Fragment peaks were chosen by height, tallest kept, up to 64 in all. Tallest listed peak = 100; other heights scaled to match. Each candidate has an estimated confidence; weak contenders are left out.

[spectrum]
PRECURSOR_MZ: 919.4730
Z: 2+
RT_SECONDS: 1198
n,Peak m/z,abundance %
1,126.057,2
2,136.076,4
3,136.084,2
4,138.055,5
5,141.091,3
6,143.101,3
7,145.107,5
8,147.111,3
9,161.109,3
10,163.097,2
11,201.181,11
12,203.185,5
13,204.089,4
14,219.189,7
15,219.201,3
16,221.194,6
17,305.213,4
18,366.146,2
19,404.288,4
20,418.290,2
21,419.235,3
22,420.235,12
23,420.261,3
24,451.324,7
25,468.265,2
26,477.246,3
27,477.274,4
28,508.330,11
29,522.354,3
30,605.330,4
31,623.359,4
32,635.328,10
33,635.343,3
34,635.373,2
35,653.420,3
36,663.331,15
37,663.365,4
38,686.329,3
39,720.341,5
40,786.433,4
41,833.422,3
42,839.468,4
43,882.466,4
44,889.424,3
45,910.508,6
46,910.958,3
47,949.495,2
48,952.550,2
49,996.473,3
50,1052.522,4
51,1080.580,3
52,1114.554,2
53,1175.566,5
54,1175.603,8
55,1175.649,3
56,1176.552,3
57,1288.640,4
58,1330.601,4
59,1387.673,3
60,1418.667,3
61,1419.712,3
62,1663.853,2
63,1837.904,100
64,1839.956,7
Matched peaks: 451.324: y1+, 508.330: y2+, 623.359: y3+, 786.433: y4+, 949.495: y5+, 1175.603: y7+, 1418.667: y9+, 420.235: b1+, 663.331: b3+, 889.424: b5+, 1330.601: b8+, 635.343: a3+, 910.958: precursor-NH3++, 1837.904: precursor+, 136.076: imm. Y
Interpretation: (itraq8)-DGWPEYYDGK(itraq8) 0.99
Modified residues: an iTRAQ 8-plex tag on the N-terminus and an iTRAQ 8-plex tag on K10; Chemical formula: C71[13C]14H120N18[15N]2O25; Monoisotopic mass: 1836.9144 Da; Matched intensity: 49%; Bond coverage: 7 of 9; Precursor neutral mass: 1836.931 Da

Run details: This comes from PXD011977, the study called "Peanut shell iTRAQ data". The sample derives from Arachis hypogaea. Recorded for this sample: run type: fraction series; material: shell; extract: high-pH reversed-phase peptide fraction; itraq channels: mixed treatment conditions. The digestion used trypsin. Mass spectrometer: TripleTOF 5600.